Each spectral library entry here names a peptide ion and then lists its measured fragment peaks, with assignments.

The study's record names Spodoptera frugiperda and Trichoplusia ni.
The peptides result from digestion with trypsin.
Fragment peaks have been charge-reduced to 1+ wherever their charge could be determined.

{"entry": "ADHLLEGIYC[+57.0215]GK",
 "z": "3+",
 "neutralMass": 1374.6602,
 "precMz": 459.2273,
 "peaks": [[110.072,2717,"imm H"],[120.081,10000],[129.102,2375,"y1-H2O+"],[130.086,684,"y1-NH3+"],[131.118,590],[136.076,7871,"imm Y"],[143.118,2295],[147.113,1102,"y1+"],[156.077,620],[158.093,795],[169.097,575],[175.119,3672],[181.097,2069],[183.113,832],[185.165,5835],[186.124,639,"y2-H2O+"],[196.145,670],[199.181,3484],[201.123,1702],[204.134,3501,"y2+"],[213.160,2727],[215.104,778],[215.139,2981],[221.129,861],[227.176,1290],[231.114,611],[232.141,932],[234.638,663],[243.134,2969],[245.124,926],[247.108,3115],[249.124,587],[255.146,1429],[261.655,1786],[262.152,2874],[265.118,4673],[290.146,1216],[306.120,1107,"b3-H2O+"],[324.099,787],[324.131,5322,"b3+"],[326.135,1163],[331.209,793],[364.165,5464,"y3+"],[375.235,3616],[392.191,1147],[409.220,1353,"a4+"],[437.215,3950,"b4+"],[468.267,1218],[476.283,6045],[492.186,592],[519.215,1165],[527.228,8496,"y4+"],[539.305,1038],[550.300,1675,"b5+"],[605.341,1230],[623.354,5176],[636.357,9839],[674.410,805],[689.320,3137],[697.334,1400,"y6+"],[707.393,4893],[736.364,1547,"b7+"],[822.422,3691],[921.488,1470]]}
Confidence: 99%

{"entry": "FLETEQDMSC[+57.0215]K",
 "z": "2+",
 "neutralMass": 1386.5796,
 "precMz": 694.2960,
 "peaks": [[110.071,679],[120.081,10000,"imm F"],[129.102,1996,"y1-H2O+"],[130.086,845,"y1-NH3+"],[133.043,400,"imm C(cam)"],[136.075,1456],[141.066,605],[147.113,1727,"y1+"],[155.081,825],[158.092,402],[166.061,400],[169.061,645],[175.119,1141],[181.097,575],[185.092,504],[185.165,1693],[186.087,1091],[187.087,420],[198.087,418],[201.123,415],[213.087,721,"internal ET-H2O"],[213.159,677],[215.138,544,"internal LE-CO"],[231.097,488,"internal ET"],[232.112,736],[233.164,8662,"a2+"],[243.133,533,"internal LE"],[244.092,590,"internal QD"],[244.165,455],[251.150,951],[261.159,2861,"b2+"],[270.108,5859],[288.120,1519],[294.181,1725],[307.143,1635,"y2+"],[315.144,657],[336.190,400],[355.197,2067],[383.192,1807],[386.215,717],[394.174,2360,"y3+"],[401.202,513],[438.160,478],[457.251,2944],[525.215,1512,"y4+"],[572.278,621],[585.211,452],[602.782,784],[603.293,447],[616.276,567],[640.237,1214,"y5+"],[659.309,2078],[751.272,760,"y6-NH3+"],[768.297,743,"y6+"],[822.372,3826],[897.344,829,"y7+"],[935.457,1252],[998.389,1613,"y8+"],[1002.396,786],[1050.483,974],[1107.504,1372],[1109.420,731,"y9-H2O+"],[1127.427,1365,"y9+"],[1204.556,1040]]}
Confidence: 99%